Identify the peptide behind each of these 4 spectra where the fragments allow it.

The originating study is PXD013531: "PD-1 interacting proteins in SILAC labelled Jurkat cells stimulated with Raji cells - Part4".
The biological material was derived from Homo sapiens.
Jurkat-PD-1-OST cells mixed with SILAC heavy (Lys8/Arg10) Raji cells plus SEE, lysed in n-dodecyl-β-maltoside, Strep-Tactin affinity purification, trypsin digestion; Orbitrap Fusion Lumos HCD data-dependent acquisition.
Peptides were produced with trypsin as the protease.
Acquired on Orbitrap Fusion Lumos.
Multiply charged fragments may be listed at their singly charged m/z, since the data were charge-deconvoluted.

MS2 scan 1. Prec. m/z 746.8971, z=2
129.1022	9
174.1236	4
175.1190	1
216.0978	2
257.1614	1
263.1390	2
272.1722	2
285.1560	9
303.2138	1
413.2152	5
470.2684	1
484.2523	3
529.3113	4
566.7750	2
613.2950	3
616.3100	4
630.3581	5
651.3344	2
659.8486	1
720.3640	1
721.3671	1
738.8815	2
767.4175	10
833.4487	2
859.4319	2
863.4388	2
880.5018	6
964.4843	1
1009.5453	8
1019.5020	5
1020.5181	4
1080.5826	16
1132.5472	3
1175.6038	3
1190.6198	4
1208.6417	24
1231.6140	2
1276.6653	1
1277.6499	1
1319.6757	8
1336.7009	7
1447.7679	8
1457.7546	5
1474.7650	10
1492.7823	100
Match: [+57.0215]-VQQAELHTGSLPR [moderate, 80%]
Neutral mass: 1491.780 Da
Annotated peaks: 175.12 [y1], 272.17 [y2], 529.31 [y5], 630.36 [y6], 767.42 [y7], 880.50 [y8], 1009.55 [y9], 1080.58 [y10], 1208.64 [y11], 1336.70 [y12], 285.16 [b2], 413.22 [b3], 484.25 [b4], 613.30 [b5], 863.44 [b7], 964.48 [b8], 659.85 [b12^2+], 1190.62 [y11-18], 1319.68 [y12-17], 651.33 [b12-17^2+], 129.10 [a1], 257.16 [a2], 1492.78 [precursor]

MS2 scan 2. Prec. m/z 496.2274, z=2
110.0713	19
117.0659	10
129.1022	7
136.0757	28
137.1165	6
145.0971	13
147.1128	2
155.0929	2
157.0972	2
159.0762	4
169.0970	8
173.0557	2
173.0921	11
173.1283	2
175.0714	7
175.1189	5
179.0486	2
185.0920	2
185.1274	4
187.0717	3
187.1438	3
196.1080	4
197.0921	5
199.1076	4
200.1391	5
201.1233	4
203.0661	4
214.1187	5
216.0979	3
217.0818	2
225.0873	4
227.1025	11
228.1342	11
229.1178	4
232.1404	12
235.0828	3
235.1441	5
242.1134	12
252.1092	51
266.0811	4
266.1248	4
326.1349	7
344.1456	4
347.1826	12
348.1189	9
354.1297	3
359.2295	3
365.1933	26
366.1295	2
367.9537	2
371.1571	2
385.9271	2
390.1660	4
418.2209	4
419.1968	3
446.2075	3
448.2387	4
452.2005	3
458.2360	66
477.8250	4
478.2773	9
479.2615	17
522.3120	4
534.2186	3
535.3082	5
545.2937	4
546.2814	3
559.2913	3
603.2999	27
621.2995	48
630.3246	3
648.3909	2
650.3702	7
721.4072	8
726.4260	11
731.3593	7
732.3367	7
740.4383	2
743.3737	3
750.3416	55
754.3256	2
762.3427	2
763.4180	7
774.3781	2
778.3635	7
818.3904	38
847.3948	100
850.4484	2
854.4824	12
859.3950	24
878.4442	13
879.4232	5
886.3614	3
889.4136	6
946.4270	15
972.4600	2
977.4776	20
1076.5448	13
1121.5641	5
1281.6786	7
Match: [+57.0215]-SPEYPEGR [moderate, 80%]
Neutral mass: 990.440 Da
Annotated peaks: 175.12 [y1], 232.14 [y2], 458.24 [y4], 621.30 [y5], 750.34 [y6], 847.39 [y7], 242.11 [b2], 371.16 [b3], 534.22 [b4], 732.34 [y6-18], 117.07 [a1], 214.12 [a2], 390.17 [int(PEY)], 136.08 [immonium Y]

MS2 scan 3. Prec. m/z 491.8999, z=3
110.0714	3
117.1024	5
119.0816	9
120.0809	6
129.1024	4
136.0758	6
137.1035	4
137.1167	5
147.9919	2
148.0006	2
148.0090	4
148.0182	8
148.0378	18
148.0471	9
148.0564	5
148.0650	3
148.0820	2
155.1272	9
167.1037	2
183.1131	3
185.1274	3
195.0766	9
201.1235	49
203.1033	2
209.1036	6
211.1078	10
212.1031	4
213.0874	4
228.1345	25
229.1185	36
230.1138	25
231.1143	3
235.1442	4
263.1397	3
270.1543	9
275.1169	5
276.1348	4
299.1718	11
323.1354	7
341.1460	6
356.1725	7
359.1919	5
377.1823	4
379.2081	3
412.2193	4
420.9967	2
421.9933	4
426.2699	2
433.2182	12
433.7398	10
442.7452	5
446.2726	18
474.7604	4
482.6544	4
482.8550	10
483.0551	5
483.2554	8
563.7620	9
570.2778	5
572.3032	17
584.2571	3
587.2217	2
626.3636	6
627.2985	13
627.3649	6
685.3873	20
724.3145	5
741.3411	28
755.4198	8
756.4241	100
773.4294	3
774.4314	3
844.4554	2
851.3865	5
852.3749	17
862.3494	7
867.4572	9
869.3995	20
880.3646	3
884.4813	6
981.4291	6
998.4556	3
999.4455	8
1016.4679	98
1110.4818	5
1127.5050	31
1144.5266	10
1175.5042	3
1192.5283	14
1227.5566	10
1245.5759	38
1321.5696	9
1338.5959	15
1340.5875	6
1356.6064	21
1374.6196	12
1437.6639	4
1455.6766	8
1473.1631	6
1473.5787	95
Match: VETQFQNGHYDK[+8.0142] [very high, 99%]
Protein match: Acetyl-CoA carboxylase 1 (ACACA, Q13085) | Neutral mass: 1472.678 Da
Annotated peaks: 155.13 [y1], 270.15 [y2], 433.22 [y3], 570.28 [y4], 627.30 [y5], 741.34 [y6], 869.40 [y7], 1016.47 [y8], 1144.53 [y9], 1245.58 [y10], 1374.62 [y11], 229.12 [b2], 137.12 [y1-18], 724.31 [y6-17], 851.39 [y7-18], 852.37 [y7-17], 998.46 [y8-18], 999.45 [y8-17], 1127.51 [y9-17], 563.76 [y9-18^2+], 1227.56 [y10-18], 1356.61 [y11-18], 211.11 [b2-18], 201.12 [a2], 212.10 [int(TQ-18)], 230.11 [int(TQ)], 276.13 [int(QF)], 377.18 [int(TQF)], 110.07 [immonium H], 120.08 [immonium F], 136.08 [immonium Y], 231.11 [int(TQ) isotope]

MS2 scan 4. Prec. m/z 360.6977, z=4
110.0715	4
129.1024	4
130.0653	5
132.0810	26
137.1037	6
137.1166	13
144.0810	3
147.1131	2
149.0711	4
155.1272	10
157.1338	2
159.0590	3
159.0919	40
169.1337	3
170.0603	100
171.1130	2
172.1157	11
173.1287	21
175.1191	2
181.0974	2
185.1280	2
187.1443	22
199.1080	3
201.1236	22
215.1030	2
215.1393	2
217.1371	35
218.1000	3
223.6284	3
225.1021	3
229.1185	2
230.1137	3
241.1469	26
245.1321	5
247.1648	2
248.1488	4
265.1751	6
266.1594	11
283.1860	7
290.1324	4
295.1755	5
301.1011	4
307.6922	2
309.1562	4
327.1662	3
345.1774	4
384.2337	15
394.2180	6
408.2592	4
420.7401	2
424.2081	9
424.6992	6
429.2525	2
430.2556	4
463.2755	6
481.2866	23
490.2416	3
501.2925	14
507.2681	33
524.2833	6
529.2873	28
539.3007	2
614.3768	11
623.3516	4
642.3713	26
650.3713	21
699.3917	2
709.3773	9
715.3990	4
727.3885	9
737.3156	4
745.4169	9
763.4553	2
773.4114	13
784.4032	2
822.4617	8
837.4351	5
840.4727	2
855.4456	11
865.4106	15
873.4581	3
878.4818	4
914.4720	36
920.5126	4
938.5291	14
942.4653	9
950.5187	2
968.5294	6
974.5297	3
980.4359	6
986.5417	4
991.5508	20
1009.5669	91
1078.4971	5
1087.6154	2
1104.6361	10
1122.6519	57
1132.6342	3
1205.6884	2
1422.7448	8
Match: WMLAGR[+10.0083]PHPTQK[+8.0142] [very high, 99%]
Protein match: Acetyl-CoA carboxylase 1 (ACACA, Q13085) | Neutral mass: 1438.762 Da
Annotated peaks: 155.13 [y1], 283.19 [y2], 384.23 [y3], 481.29 [y4], 241.15 [y4^2+], 715.40 [y6], 938.53 [y8], 1009.57 [y9], 1122.65 [y10], 137.12 [y1-18], 265.18 [y2-18], 266.16 [y2-17], 463.28 [y4-18], 920.51 [y8-18], 991.55 [y9-18], 1104.64 [y10-18], 942.47 [b8-17], 290.13 [a2], 295.18 [int(AGR[+10.0083])], 309.16 [int(PTQ-18)], 327.17 [int(PTQ)], 408.26 [int(LAGR[+10.0083])], 110.07 [immonium H], 159.09 [immonium W]